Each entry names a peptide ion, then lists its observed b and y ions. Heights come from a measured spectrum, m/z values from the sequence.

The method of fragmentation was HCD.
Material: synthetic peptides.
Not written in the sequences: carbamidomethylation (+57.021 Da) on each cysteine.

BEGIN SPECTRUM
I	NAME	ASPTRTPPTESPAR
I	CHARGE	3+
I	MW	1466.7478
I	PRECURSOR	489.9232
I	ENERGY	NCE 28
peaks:
    mz=159.076, i=15, ion=b2
    mz=172.108, i=2, ion=y3++
    mz=175.119, i=1, ion=y1
    mz=215.624, i=1, ion=y4++
    mz=246.156, i=1, ion=y2
    mz=280.145, i=1, ion=y5++
    mz=307.666, i=1, ion=b6++
    mz=343.209, i=6, ion=y3
    mz=356.193, i=2, ion=b7++
    mz=357.177, i=1, ion=b4
    mz=379.196, i=1, ion=y7++
    mz=404.719, i=1, ion=b8++
    mz=427.722, i=8, ion=y8++
    mz=430.241, i=13, ion=y4
    mz=455.243, i=1, ion=b9++
    mz=478.246, i=2, ion=y9++
    mz=513.278, i=1, ion=b5
    mz=519.764, i=1, ion=b10++
    mz=556.296, i=2, ion=y10++
    mz=559.283, i=9, ion=y5
    mz=563.280, i=1, ion=b11++
    mz=606.820, i=8, ion=y11++
    mz=611.807, i=2, ion=b12++
    mz=614.326, i=3, ion=b6
    mz=655.347, i=100, ion=y12++
    mz=660.331, i=7, ion=y6
    mz=698.863, i=3, ion=y13++
    mz=711.378, i=1, ion=b7
    mz=757.384, i=6, ion=y7
    mz=854.437, i=1, ion=y8
    mz=909.479, i=1, ion=b9
    mz=955.484, i=1, ion=y9
    mz=1038.521, i=1, ion=b10
END SPECTRUM

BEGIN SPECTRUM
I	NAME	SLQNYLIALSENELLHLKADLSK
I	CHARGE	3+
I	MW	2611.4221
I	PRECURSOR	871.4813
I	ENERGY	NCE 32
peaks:
    mz=147.113, i=17, ion=y1
    mz=201.123, i=33, ion=b2
    mz=234.145, i=24, ion=y2
    mz=329.182, i=17, ion=b3
    mz=347.229, i=22, ion=y3
    mz=443.225, i=19, ion=b4
    mz=462.256, i=12, ion=y4
    mz=533.293, i=24, ion=y5
    mz=606.288, i=30, ion=b5
    mz=661.388, i=24, ion=y6
    mz=690.896, i=11, ion=y12++
    mz=719.372, i=13, ion=b6
    mz=755.417, i=17, ion=y13++
    mz=774.472, i=19, ion=y7
    mz=798.933, i=43, ion=y14++
    mz=832.456, i=7, ion=b7
    mz=855.475, i=46, ion=y15++
    mz=890.994, i=100, ion=y16++
    mz=911.531, i=48, ion=y8
    mz=947.536, i=69, ion=y17++
    mz=1004.078, i=44, ion=y18++
    mz=1024.615, i=21, ion=y9
    mz=1085.609, i=23, ion=y19++
    mz=1142.631, i=26, ion=y20++
    mz=1509.827, i=12, ion=y13
    mz=1596.859, i=13, ion=y14
END SPECTRUM

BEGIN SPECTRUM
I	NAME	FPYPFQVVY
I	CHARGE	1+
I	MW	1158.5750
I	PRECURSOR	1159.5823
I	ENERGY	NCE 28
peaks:
    mz=182.081, i=1, ion=y1
    mz=245.128, i=20, ion=b2
    mz=281.150, i=2, ion=y2
    mz=408.192, i=18, ion=b3
    mz=505.245, i=20, ion=b4
    mz=508.277, i=8, ion=y4
    mz=652.313, i=19, ion=b5
    mz=655.345, i=2, ion=y5
    mz=752.398, i=91, ion=y6
    mz=780.372, i=54, ion=b6
    mz=879.440, i=100, ion=b7
    mz=915.461, i=28, ion=y7
    mz=978.508, i=76, ion=b8
    mz=1012.514, i=15, ion=y8
END SPECTRUM

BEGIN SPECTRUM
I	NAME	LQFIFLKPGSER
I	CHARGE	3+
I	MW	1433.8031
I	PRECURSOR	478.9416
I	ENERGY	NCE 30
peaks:
    mz=175.119, i=7, ion=y1
    mz=242.150, i=44, ion=b2
    mz=273.138, i=11, ion=y5++
    mz=337.185, i=12, ion=y6++
    mz=389.218, i=10, ion=b3
    mz=391.194, i=3, ion=y3
    mz=393.727, i=3, ion=y7++
    mz=467.261, i=41, ion=y8++
    mz=523.803, i=27, ion=y9++
    mz=545.268, i=75, ion=y5
    mz=597.338, i=100, ion=y10++
    mz=649.371, i=4, ion=b5
    mz=661.367, i=25, ion=y11++
    mz=673.363, i=16, ion=y6
    mz=786.447, i=12, ion=y7
    mz=933.515, i=13, ion=y8
END SPECTRUM

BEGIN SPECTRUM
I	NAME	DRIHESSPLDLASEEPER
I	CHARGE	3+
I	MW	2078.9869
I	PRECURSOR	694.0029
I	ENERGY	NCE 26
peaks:
    mz=175.119, i=2, ion=y1
    mz=261.643, i=1, ion=b4++
    mz=326.164, i=8, ion=b5++
    mz=369.680, i=2, ion=b6++
    mz=385.219, i=1, ion=b3
    mz=401.214, i=13, ion=y3
    mz=409.188, i=1, ion=y7++
    mz=413.196, i=9, ion=b7++
    mz=461.723, i=5, ion=b8++
    mz=465.730, i=1, ion=y8++
    mz=518.265, i=14, ion=b9++
    mz=522.278, i=5, ion=b4
    mz=530.257, i=12, ion=y4
    mz=575.778, i=100, ion=b10++
    mz=628.312, i=12, ion=y11++
    mz=632.320, i=49, ion=b11++
    mz=651.321, i=4, ion=b5
    mz=659.299, i=16, ion=y5
    mz=667.839, i=33, ion=b12++
    mz=671.828, i=1, ion=y12++
    mz=711.355, i=7, ion=b13++
    mz=738.353, i=3, ion=b6
    mz=746.332, i=57, ion=y6
    mz=775.876, i=4, ion=b14++
    mz=817.369, i=45, ion=y7
    mz=825.385, i=16, ion=b7
    mz=840.397, i=7, ion=b15++
    mz=930.453, i=13, ion=y8
    mz=953.445, i=1, ion=b17++
    mz=1035.522, i=4, ion=b9
    mz=1045.480, i=17, ion=y9
    mz=1150.549, i=8, ion=b10
    mz=1158.564, i=3, ion=y10
    mz=1255.616, i=3, ion=y11
    mz=1263.633, i=2, ion=b11
    mz=1334.670, i=1, ion=b12
END SPECTRUM

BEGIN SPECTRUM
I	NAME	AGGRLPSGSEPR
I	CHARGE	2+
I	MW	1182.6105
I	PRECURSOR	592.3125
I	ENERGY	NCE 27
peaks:
    mz=175.119, i=3, ion=y1
    mz=272.172, i=100, ion=y2
    mz=342.188, i=6, ion=b4
    mz=455.272, i=3, ion=b5
    mz=528.283, i=1, ion=y10++
    mz=545.268, i=1, ion=y5
    mz=696.379, i=1, ion=b8
    mz=729.353, i=14, ion=y7
    mz=783.411, i=3, ion=b9
    mz=842.437, i=7, ion=y8
    mz=912.453, i=92, ion=b10
    mz=1009.506, i=2, ion=b11
END SPECTRUM